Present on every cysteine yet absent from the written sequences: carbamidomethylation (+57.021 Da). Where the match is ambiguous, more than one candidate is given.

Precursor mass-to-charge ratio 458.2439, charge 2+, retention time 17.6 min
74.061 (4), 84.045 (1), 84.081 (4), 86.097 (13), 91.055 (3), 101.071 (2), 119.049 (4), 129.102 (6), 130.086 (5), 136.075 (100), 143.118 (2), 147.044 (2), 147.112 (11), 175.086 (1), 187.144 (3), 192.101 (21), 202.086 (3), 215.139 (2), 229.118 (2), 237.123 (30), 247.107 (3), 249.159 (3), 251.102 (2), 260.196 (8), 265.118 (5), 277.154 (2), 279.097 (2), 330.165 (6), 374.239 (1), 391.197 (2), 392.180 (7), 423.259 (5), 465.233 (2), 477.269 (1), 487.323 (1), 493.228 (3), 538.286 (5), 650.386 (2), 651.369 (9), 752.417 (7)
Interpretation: YTLDYIK
ID confidence: 0.99
Runners-up: none
Mods: none
Molecular formula: C44H66N8O13
Precursor mass error: -1.8 ppm
Bond coverage: 6 of 6
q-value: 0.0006
From protein: IMP dehydrogenase (Cthe_0681, A3DD87)
Protein positions: 272-278
Protein's organism: Acetivibrio thermocellus
Fragment matches: 147.112: y1 +K, 260.196: y2 +I, 423.259: y3 +Y, 538.286: y4 +D, 651.369: y5 +L, 752.417: y6 +T, 265.118: b2 +YT, 493.228: b4 +LD, 129.102: y1-H2O, 130.086: y1-NH3, 247.107: b2-H2O, 237.123: a2, 465.233: a4, 187.144: TL-CO internal, 215.139: TL internal, 229.118: LD internal, 249.159: YI-CO internal, 251.102: DY-CO internal, 277.154: YI internal, 279.097: DY internal, 330.165: TLD internal, 392.180: LDY internal, 74.061: imm. T, 84.081: imm. K-NH3, 86.097: imm. L/I, 136.075: imm. Y

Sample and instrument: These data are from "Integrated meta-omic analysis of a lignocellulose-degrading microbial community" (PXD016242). Digestion protease: trypsin. The instrument was Q Exactive, and the fragmentation method was HCD.